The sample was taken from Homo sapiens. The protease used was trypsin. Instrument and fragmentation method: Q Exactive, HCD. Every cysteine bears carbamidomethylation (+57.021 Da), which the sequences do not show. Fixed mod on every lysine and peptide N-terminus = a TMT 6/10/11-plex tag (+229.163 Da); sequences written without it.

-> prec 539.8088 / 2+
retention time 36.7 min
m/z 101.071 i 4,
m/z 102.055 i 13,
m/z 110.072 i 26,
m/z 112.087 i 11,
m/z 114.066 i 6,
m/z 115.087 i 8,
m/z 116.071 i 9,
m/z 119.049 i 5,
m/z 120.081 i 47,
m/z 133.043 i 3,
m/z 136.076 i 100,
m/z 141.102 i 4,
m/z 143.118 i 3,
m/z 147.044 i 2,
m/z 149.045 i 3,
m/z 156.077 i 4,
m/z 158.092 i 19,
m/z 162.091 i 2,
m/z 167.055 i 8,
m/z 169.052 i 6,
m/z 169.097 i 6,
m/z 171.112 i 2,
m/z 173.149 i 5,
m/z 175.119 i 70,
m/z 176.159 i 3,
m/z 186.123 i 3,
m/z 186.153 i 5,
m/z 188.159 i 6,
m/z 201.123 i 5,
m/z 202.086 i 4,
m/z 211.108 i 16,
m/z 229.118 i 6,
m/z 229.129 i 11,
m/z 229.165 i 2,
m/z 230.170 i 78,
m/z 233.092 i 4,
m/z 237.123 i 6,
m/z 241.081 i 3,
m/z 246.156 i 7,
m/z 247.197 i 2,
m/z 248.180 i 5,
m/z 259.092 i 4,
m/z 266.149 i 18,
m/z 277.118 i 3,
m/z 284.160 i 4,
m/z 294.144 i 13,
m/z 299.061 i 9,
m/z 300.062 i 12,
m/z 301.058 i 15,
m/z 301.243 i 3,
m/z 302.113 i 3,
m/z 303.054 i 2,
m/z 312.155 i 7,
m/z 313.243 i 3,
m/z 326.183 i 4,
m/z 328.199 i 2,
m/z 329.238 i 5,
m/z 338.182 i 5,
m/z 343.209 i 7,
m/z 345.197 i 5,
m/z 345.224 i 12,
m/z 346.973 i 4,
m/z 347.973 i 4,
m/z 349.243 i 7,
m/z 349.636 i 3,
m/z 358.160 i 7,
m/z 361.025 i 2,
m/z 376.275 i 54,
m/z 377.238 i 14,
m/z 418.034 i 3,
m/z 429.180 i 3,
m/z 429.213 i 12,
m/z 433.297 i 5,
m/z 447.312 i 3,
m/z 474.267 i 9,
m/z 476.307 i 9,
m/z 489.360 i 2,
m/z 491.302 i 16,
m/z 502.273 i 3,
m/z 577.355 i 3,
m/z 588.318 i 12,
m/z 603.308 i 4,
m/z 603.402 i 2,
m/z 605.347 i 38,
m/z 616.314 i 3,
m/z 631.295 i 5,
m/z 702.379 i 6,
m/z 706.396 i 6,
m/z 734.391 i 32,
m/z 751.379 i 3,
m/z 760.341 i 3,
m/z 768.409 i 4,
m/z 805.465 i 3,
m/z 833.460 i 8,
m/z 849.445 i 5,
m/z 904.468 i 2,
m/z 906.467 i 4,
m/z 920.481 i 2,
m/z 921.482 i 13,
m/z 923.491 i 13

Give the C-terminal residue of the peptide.
The residue is arginine (R).

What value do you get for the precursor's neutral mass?
Evaluating 2 × (m/z − 1.00728) gives 1077.603 Da.

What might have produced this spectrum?
FVEQ[Deamidated]VAR [0.99]

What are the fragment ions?
175.119 (y1); 246.156 (y2); 345.224 (y3); 474.267 (y4); 603.308 (y5); 702.379 (y6); 377.238 (b1); 476.307 (b2); 605.347 (b3); 734.391 (b4); 833.460 (b5); 158.092 (y1-NH3); 229.129 (y2-NH3); 328.199 (y3-NH3); 349.243 (a1); 577.355 (a3); 706.396 (a4); 805.465 (a5); 358.160 (int. VEQ[Deamidated]); 102.055 (Imm-E); 112.087 (Imm-R-NH3); 120.081 (Imm-F); 230.170 (cleaved tag)

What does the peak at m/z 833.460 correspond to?
That peak, m/z 833.460, is b5: the first 5 residues (FVEQV), charge 1+.